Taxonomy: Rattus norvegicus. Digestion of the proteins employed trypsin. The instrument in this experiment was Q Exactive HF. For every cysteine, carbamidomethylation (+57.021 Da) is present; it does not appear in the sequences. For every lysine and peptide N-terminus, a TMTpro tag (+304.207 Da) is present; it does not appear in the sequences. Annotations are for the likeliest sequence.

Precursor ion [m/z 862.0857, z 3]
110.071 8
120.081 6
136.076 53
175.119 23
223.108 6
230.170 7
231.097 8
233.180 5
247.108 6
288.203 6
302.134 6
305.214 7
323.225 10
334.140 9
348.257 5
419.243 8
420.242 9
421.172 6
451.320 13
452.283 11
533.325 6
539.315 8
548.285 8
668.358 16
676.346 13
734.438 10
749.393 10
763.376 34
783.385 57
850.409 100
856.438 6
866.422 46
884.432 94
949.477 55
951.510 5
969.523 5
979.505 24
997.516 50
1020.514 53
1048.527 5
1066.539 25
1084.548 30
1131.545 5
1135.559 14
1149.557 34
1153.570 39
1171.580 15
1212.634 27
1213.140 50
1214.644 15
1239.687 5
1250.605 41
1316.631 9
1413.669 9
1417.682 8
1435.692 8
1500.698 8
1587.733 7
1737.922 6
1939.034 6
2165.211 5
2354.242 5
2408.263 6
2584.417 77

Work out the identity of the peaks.
y1 +R (175.119), y2 +L (288.203), y3 +M (419.243), y4 +E (548.285), y5 +Q (676.346), y6 +S (763.376), y7 +S (850.409), y8 +V (949.477), y9 +A (1020.514), y10 +E (1149.557), y11 +T (1250.605), y12 +Y (1413.669), y13 +S (1500.698), y14 +S (1587.733), b1 +F (452.283), b2 +S (539.315), b3 +E (668.358), b4 +D (783.385), b5 +T (884.432), b6 +L (997.516), b7 +S (1084.548), b8 +S (1171.580), b10 +YT (1435.692), y10-H2O (1131.545), b5-H2O (866.422), b6-H2O (979.505), b7-H2O (1066.539), b8-H2O (1153.570), b9-H2O (1316.631), b10-H2O (1417.682), a5 (856.438), a6 (969.523), int TE (231.097), int TEA (302.134), F immonium (120.081), Y immonium (136.076), cleaved tag (305.214)

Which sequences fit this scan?
* FSEDTLSSYTEAVSSQEMLR (0.99)

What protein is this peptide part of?
Transmembrane protein 94 (Tmem94, A0A8I6AA40), residues 415 to 434; the same sequence is also encoded elsewhere (other genes: 1).

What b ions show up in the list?
b1, b2, b3, b4, b5, b6, b7, b8 and b10.